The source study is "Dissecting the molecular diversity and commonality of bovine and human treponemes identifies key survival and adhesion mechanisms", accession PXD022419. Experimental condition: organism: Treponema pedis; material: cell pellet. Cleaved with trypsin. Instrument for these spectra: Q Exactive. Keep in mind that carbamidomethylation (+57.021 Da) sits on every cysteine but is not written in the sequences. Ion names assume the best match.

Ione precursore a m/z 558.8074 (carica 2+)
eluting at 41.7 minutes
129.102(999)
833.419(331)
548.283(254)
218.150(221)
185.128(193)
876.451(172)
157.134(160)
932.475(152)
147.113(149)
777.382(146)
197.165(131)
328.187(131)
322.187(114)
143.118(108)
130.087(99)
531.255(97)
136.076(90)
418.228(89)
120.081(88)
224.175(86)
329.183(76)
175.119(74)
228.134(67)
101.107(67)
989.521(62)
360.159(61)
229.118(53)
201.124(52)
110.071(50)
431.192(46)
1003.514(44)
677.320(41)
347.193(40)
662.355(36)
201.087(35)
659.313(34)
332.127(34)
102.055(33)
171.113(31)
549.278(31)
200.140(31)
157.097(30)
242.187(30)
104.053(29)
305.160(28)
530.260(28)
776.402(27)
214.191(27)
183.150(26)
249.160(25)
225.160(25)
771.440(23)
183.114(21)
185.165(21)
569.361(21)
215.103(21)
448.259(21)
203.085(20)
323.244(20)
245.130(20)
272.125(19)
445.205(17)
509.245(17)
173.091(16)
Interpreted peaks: y1 +R (175.12), y2 +F (322.19), y4 +PE (548.28), y5 +E (677.32), y6 +V (776.40), y7 +G (833.42), y8 +V (932.48), y9 +A (1003.51), b2 +IA (185.13), y2-17 (305.16), y4-17 (531.26), y5-18 (659.31), a2 (157.13), internal AVG (228.13), immonium E (102.06), immonium F (120.08)
Proposed peptides:
* IAVGVEPEFR: 0.99
Modifications: none
Molecular formula: C51H81N13O15
Error: +2.4 ppm
Share of listed intensity explained: 33%
Probable second peptide in the scan: KLVDLMAEAK/2 at m/z 559.32, with y1 (147.11), y2 (218.15), b2 (242.19), y3 (347.19), y4 (418.23), y6 (662.36), b7 (771.44), y7 (777.38), y8 (876.45)